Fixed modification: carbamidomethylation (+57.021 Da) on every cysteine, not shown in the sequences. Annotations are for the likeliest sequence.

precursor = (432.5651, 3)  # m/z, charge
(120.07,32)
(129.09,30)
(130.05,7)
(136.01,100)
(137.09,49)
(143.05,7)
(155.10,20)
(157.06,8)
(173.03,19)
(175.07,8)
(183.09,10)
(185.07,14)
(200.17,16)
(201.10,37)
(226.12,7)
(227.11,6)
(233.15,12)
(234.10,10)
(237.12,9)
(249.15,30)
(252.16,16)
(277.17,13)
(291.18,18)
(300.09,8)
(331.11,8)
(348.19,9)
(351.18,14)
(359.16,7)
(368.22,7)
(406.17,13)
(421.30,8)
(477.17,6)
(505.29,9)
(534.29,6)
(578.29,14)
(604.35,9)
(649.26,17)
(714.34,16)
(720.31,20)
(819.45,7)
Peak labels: 136.01 -> imm(Y) | 249.15 -> a2 | 155.10 -> y1 | 720.31 -> y7 | 291.18 -> y2 | 649.26 -> y6 | 578.29 -> y5 | 406.17 -> y3 | 277.17 -> b2 | 348.19 -> b3 | 819.45 -> y8 | 477.17 -> b4
Proposed sequence: YLAEVAAGDDK(+8)K(+8)
Match probability: 0.99
Close rivals: n/a
Modifications: a heavy SILAC label on K11 and a heavy SILAC label on K12 | Elemental formula: C44[13C]12H90N10[15N]4O20 | Precursor mass error: -0.4 ppm | Explained intensity: 41% | Cleavages seen: 9 of 11 | Source protein: 14-3-3 protein zeta/delta (YWHAZ, P63104) | Protein positions: 128-139 | Taxon: Homo sapiens | Residues the ladder does not order: Y1-L2, G8-D9

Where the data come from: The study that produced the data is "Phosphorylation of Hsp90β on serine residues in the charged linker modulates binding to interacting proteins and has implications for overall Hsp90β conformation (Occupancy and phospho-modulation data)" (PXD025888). The biological material was derived from Homo sapiens. The instrument was Orbitrap Fusion. Expect fragment mass errors of up to 0.5 m/z.